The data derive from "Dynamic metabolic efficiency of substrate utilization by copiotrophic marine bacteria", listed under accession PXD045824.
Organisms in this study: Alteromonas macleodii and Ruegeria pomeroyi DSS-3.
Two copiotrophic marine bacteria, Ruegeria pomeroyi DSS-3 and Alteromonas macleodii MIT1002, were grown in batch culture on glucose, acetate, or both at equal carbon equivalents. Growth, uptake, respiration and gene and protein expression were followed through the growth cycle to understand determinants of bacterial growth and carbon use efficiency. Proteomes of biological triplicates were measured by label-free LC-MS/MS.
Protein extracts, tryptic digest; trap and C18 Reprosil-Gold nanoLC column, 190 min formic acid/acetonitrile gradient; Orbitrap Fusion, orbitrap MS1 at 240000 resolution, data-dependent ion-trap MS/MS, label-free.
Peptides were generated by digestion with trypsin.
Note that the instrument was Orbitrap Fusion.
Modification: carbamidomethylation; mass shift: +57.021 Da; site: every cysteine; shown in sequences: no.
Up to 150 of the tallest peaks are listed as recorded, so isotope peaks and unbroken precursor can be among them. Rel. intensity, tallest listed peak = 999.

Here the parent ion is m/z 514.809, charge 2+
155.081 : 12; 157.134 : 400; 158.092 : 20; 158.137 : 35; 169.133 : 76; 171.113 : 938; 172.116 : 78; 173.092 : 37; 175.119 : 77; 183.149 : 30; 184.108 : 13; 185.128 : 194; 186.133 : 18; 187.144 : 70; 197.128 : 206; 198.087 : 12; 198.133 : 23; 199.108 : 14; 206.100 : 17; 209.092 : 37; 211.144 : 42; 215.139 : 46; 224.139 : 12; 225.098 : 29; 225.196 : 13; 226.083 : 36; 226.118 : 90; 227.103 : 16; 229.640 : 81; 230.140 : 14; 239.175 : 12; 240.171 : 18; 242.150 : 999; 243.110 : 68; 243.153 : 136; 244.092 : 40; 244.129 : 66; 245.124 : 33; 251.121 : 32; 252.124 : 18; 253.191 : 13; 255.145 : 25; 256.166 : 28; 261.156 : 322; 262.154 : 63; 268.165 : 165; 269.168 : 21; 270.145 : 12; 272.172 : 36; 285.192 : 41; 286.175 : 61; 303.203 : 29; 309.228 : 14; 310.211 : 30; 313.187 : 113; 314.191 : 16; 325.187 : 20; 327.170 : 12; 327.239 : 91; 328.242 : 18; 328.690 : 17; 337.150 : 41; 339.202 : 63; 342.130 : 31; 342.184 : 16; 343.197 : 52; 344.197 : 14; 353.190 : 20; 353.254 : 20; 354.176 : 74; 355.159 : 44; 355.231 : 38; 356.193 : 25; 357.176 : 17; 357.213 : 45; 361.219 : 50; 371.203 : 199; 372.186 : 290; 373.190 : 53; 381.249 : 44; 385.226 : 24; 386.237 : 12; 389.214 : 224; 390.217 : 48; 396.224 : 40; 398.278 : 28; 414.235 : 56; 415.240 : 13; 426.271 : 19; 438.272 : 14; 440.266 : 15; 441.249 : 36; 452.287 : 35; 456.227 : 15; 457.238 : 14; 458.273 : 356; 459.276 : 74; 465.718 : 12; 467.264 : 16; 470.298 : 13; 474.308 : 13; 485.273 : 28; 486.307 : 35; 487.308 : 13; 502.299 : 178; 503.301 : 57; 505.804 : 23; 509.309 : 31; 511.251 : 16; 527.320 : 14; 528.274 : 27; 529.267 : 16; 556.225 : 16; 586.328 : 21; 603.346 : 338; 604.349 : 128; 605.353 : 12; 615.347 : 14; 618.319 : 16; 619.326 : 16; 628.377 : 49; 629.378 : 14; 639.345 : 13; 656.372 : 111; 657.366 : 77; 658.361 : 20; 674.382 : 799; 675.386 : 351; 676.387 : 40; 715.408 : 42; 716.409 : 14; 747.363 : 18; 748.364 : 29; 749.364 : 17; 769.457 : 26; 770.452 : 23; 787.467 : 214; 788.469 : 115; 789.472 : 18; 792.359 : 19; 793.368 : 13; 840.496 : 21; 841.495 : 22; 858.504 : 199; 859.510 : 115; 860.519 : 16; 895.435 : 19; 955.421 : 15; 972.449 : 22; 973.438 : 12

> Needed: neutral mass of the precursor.
1027.603 Da = 2 × (m/z − 1.00728).

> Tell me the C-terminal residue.
The residue is lysine (K).

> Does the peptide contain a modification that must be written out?
Negative.

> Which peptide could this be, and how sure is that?
GLAIATIQNK (secure, 99%)

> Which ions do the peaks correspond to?
  155.08 int. AT-H2O
  157.13 int. LA-CO
  158.14 int. LA-CO 13C
  171.11 b2
  172.12 b2 13C
  173.09 int. AT
  185.13 int. LA
  186.13 int. LA 13C
  187.14 int. TI-CO
  197.13 int. TI-H2O
  198.13 int. TI-H2O 13C
  215.14 int. TI
  224.14 b3-H2O
  242.15 b3
  243.11 int. QN
  243.15 b3 13C
  244.13 y2-NH3
  256.17 int. AIA
  261.16 y2
  268.17 int. IAT-H2O
  269.17 int. IAT-H2O 13C
  286.18 int. IAT
  325.19 int. TIQ-H2O
  327.24 a4
  328.24 a4 13C
  328.69 y6-H2O^2
  343.20 int. TIQ
  344.20 int. TIQ 13C
  355.23 b4
  356.19 int. IQN
  357.21 int. AIAT
  371.20 y3-H2O
  372.19 y3-NH3
  373.19 y3-NH3 13C
  389.21 y3
  390.22 y3 13C
  398.28 a5
  414.24 int. ATIQ
  415.24 int. ATIQ 13C
  426.27 b5
  457.24 int. TIQN
  485.27 y4-NH3
  502.30 y4
  503.30 y4 13C
  505.80 precursor-H2O^2
  509.31 b6-H2O
  527.32 b6
  603.35 y5
  604.35 y5 13C
  605.35 y5 13C2
  656.37 y6-H2O
  674.38 y6
  675.39 y6 13C
  676.39 y6 13C2
  769.46 y7-H2O
  787.47 y7
  788.47 y7 13C
  789.47 y7 13C2
  840.50 y8-H2O
  841.50 y8-H2O 13C
  858.50 y8
  859.51 y8 13C
  860.52 y8 13C2

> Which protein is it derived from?
Leucine-binding protein domain-containing protein (SPO0398, Q5LWE4, Ruegeria pomeroyi), residues 365 to 374.

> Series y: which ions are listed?
y2, y3, y4, y5, y6, y7 and y8.

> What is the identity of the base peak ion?
The peak at m/z 242.150 is assigned to b3, which represents the first 3 residues (GLA), charge 1+.

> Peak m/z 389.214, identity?
That's y3 at m/z 389.214, in other words the last 3 residues (QNK), charge 1+.